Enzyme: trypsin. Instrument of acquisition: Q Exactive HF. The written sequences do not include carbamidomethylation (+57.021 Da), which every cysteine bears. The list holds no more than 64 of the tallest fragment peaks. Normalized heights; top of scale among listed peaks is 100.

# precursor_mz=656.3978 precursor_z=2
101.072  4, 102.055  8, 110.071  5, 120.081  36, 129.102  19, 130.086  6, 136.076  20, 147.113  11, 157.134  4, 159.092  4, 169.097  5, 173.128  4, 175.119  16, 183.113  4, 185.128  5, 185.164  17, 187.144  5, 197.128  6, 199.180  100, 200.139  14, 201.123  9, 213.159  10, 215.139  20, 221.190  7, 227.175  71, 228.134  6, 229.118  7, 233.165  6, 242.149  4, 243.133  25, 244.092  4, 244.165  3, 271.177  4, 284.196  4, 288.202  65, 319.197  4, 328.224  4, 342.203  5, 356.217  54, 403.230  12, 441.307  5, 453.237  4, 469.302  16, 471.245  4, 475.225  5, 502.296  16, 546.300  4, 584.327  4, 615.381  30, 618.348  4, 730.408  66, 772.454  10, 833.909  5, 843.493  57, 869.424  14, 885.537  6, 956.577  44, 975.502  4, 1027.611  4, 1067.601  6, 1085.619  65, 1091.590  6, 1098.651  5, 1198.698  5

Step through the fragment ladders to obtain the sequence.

The uncharged mass of the precursor at m/z 656.3978 (2+) is 1310.781 Da.

Starting from water plus a proton (19.018), the y series reads from the C-terminus:
y1 175.119: +156.101 = R
y2 288.202: +113.083 = L/I
y3 403.230: +115.028 = D
y4 502.296: +99.066 = V
y5 615.381: +113.085 = L/I
y6 730.408: +115.027 = D
y7 843.493: +113.085 = L/I
y8 956.577: +113.084 = L/I
y9 1085.619: +129.042 = E
y10 1198.698: +113.079 = L/I
Step from the final y ion to the whole peptide (MH+): 113.09 = L/I

b ladder, starting at 1.007 for a proton, read from the N-terminus:
b2 227.175: +226.168 = possibly L/I + L/I
b3 356.217: +129.042 = E
b4 469.302: +113.085 = L/I

Matched peptide: LLELLDLVDLR. Calculated mass: 1310.781 Da. The ladders do not distinguish L from I.

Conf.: secure
Annotation:
- 175.119: y_1+
- 288.202: y_2+
- 403.230: y_3+
- 502.296: y_4+
- 615.381: y_5+
- 730.408: y_6+
- 843.493: y_7+
- 956.577: y_8+
- 1085.619: y_9+
- 1198.698: y_10+
- 227.175: b_2+
- 356.217: b_3+
- 469.302: b_4+
- 271.177: y_2-NH3+
- 1067.601: y_9-H2O+
- 199.180: a_2+
- 328.224: a_3+
- 441.307: a_4+
- 185.164: int(LV-CO)
- 201.123: int(LD-CO)
- 213.159: int(LV)
- 215.139: int(LE-CO)
- 229.118: int(LD)
- 243.133: int(LE)
- 342.203: int(LLD)
- 471.245: int(ELLD)
- 102.055: Imm-E